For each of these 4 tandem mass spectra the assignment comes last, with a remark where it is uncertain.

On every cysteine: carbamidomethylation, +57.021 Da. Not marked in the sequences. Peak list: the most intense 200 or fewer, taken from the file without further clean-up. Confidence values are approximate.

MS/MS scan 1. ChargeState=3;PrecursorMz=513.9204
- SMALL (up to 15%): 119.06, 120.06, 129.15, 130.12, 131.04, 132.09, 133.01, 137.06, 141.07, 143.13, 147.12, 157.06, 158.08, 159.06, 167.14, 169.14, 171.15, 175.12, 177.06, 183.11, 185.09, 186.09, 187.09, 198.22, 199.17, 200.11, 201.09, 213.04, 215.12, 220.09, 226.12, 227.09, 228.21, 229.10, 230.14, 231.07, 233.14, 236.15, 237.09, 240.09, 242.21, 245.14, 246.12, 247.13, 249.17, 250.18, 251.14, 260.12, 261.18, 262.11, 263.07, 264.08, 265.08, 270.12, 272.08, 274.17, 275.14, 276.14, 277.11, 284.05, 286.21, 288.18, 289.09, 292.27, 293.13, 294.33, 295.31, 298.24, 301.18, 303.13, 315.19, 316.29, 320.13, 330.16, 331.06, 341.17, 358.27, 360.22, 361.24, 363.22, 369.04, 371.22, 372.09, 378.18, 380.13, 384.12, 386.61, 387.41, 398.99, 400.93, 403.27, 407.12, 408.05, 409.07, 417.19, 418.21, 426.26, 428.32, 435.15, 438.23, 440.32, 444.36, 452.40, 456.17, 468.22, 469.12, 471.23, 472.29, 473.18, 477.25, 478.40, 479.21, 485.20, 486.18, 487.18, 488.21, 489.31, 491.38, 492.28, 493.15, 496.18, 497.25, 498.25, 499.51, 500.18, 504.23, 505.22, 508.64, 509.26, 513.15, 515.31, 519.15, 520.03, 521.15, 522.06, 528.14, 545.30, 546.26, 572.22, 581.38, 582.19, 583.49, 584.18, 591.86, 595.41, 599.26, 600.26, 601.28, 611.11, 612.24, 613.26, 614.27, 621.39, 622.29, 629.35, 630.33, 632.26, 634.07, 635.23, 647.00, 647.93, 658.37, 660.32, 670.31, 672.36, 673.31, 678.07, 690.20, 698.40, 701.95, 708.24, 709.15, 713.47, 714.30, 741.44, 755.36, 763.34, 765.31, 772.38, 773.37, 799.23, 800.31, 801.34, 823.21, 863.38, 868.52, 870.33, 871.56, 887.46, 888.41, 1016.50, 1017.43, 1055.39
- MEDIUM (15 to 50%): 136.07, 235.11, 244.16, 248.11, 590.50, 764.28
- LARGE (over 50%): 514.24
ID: SCIYEN(deam)NIKEIR
Confidence: 0.95
Modifications: deamidation on N6
Elemental formula: C65H106N18O23S
Order taken from the database: S1-C2
Labelled peaks:
m/z 136.07: Y immonium
m/z 157.06: y1-H2O
m/z 175.12: y1
m/z 220.09: a2
m/z 248.11: b2
m/z 270.12: y2-H2O
m/z 288.18: y2
m/z 386.61: y6^2+
m/z 417.19: y3
m/z 444.36: y7^2+
m/z 496.18: a4
m/z 509.26: y8^2+
m/z 545.30: y4
m/z 546.26: y4 M+1
m/z 590.50: y9^2+
m/z 647.00: y10^2+
m/z 658.37: y5
m/z 772.38: y6
m/z 773.37: y6 M+1
m/z 887.46: y7
m/z 888.41: y7 M+1
m/z 1016.50: y8
m/z 1017.43: y8 M+1

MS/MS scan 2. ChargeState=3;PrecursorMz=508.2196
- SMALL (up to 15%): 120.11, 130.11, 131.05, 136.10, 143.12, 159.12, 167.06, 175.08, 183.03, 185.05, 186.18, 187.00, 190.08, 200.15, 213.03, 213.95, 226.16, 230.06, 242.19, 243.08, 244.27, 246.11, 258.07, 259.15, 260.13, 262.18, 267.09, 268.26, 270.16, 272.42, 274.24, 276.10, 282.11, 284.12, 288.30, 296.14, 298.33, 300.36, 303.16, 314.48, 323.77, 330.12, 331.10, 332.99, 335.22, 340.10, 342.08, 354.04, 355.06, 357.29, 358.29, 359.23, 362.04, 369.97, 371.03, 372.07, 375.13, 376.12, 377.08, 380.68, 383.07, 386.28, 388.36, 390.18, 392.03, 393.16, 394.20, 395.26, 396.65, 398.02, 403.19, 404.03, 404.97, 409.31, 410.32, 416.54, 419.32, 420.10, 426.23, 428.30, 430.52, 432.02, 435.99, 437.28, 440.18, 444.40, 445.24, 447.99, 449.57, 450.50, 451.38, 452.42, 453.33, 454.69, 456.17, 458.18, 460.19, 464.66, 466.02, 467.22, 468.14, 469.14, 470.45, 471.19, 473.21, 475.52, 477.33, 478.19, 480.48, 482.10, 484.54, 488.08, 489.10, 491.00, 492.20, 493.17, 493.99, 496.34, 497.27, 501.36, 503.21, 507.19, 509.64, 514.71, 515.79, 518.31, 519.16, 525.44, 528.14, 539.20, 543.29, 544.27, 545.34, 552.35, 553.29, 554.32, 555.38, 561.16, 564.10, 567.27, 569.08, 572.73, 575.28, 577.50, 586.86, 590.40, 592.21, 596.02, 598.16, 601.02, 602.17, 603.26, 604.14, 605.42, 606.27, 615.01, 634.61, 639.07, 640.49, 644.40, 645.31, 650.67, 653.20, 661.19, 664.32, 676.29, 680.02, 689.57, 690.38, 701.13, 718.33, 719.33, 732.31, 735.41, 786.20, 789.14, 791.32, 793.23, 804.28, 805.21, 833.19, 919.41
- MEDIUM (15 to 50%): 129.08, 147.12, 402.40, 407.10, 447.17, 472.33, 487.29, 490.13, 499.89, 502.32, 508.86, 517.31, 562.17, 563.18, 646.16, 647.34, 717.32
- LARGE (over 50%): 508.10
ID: KN(deam)LNMN(deam)SNDDNNK
Confidence: 0.30
Alternatives: KNLN(deam)MN(deam)SNDDNNK - 0.30; KN(deam)LN(deam)MNSNDDNNK - 0.15; KNLNMN(deam)SNDDNN(deam)K - 0.05
These differ only in where the modification sits.
Labelled peaks, taking the likeliest candidate:
m/z 129.08: y1-H2O
m/z 147.12: y1
m/z 244.27: b2
m/z 375.13: y3
m/z 471.19: b4
m/z 490.13: y4
m/z 502.32: p-H2O^3+
m/z 517.31: b9^2+
m/z 717.32: b6
m/z 718.33: b6 M+1
m/z 719.33: y6
m/z 804.28: b7

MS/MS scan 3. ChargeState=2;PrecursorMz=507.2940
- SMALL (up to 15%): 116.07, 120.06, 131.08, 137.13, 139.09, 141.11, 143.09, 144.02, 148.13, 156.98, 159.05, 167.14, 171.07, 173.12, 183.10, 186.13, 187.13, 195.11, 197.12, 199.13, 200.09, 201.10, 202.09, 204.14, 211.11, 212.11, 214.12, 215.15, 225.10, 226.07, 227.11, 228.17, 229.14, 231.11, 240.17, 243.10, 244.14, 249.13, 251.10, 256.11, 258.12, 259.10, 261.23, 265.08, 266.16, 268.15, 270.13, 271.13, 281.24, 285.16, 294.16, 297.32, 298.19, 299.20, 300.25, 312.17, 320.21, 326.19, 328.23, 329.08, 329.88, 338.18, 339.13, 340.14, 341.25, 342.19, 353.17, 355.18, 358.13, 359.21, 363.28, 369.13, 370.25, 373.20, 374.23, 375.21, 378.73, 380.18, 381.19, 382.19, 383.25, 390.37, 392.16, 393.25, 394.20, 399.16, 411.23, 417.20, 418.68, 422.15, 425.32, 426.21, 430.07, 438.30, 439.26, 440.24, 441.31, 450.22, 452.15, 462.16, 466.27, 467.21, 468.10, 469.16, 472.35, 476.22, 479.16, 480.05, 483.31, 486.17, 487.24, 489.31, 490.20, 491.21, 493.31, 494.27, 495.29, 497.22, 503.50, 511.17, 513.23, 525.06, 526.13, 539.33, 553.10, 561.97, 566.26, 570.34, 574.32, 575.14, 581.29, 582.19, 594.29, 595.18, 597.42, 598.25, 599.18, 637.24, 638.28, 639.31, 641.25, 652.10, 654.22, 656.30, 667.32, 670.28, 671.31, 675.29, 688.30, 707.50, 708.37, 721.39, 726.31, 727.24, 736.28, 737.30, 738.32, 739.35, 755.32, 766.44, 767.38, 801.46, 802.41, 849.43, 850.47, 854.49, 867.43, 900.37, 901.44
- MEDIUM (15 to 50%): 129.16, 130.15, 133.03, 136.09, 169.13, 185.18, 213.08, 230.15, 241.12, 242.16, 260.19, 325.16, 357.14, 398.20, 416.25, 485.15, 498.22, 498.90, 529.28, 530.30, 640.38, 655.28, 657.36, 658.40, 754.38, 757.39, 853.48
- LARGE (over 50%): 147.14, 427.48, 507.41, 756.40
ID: CPVQLGVIK
Confidence: 0.99
Modifications: only the fixed ones
Elemental formula: C45H80N12O12S
Order taken from the database: none
Labelled peaks:
m/z 129.16: y1-H2O
m/z 133.03: a1
m/z 147.14: y1
m/z 230.15: a2
m/z 258.12: b2
m/z 260.19: y2
m/z 339.13: b3-H2O
m/z 357.14: b3
m/z 358.13: b3 M+1
m/z 359.21: y3
m/z 416.25: y4
m/z 417.20: y4 M+1
m/z 427.48: y8^2+
m/z 467.21: b4-H2O
m/z 485.15: b4
m/z 486.17: b4 M+1
m/z 498.22: p-H2O^2+
m/z 529.28: y5
m/z 530.30: y5 M+1
m/z 598.25: b5
m/z 599.18: b5 M+1
m/z 637.24: b6-H2O
m/z 638.28: b6-NH3
m/z 655.28: b6
m/z 656.30: b6 M+1
m/z 657.36: y6
m/z 658.40: y6 M+1
m/z 754.38: b7
m/z 755.32: b7 M+1
m/z 756.40: y7
m/z 757.39: y7 M+1
m/z 849.43: b8-H2O
m/z 853.48: y8
m/z 854.49: y8 M+1
m/z 867.43: b8

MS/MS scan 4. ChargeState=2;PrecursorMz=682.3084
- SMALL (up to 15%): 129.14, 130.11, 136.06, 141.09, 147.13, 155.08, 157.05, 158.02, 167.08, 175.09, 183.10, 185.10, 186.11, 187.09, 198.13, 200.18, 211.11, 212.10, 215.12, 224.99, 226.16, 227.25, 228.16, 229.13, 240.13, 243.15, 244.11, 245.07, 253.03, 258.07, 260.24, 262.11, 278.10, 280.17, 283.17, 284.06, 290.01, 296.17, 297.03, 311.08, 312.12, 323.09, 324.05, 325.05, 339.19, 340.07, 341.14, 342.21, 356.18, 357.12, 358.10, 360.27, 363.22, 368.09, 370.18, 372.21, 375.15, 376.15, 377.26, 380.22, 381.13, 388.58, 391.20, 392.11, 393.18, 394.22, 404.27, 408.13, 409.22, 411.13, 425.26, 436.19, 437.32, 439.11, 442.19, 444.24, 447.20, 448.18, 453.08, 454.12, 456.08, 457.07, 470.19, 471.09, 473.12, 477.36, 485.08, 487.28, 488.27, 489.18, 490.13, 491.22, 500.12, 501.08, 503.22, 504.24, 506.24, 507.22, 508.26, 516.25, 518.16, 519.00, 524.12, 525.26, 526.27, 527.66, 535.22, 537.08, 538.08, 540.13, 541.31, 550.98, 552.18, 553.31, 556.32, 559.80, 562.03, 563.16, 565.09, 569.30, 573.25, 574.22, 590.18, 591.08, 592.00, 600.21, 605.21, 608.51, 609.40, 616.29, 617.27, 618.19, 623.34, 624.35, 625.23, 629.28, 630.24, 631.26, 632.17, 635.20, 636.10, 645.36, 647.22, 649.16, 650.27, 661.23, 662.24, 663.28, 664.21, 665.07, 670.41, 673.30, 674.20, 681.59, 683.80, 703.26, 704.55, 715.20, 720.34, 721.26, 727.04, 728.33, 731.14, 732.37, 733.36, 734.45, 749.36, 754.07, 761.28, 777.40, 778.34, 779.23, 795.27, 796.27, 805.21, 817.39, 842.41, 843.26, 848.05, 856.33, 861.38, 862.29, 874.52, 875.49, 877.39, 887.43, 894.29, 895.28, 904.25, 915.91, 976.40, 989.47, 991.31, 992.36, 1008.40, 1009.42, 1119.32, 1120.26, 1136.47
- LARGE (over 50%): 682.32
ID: LNQNVCENNMK
Confidence: 0.99
Modifications: only the fixed ones
Elemental formula: C53H90N18O20S2
Order taken from the database: L1-N2
Labelled peaks:
m/z 129.14: y1-H2O
m/z 147.13: y1
m/z 200.18: a2
m/z 211.11: b2-NH3
m/z 228.16: b2
m/z 278.10: y2
m/z 339.19: b3-NH3
m/z 356.18: b3
m/z 375.15: y3-NH3
m/z 392.11: y3
m/z 393.18: y3 M+1
m/z 442.19: a4
m/z 470.19: b4
m/z 471.09: b4 M+1
m/z 489.18: y4-NH3
m/z 506.24: y4
m/z 507.22: y4 M+1
m/z 541.31: a5
m/z 569.30: b5
m/z 635.20: y5
m/z 636.10: y5 M+1
m/z 673.30: p-H2O^2+
m/z 795.27: y6
m/z 796.27: y6 M+1
m/z 894.29: y7
m/z 895.28: y7 M+1
m/z 1008.40: y8
m/z 1009.42: y8 M+1
m/z 1136.47: y9

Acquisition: Biological source: Plasmodium berghei anka. Fragment masses are of low resolution, good to about 0.5 m/z.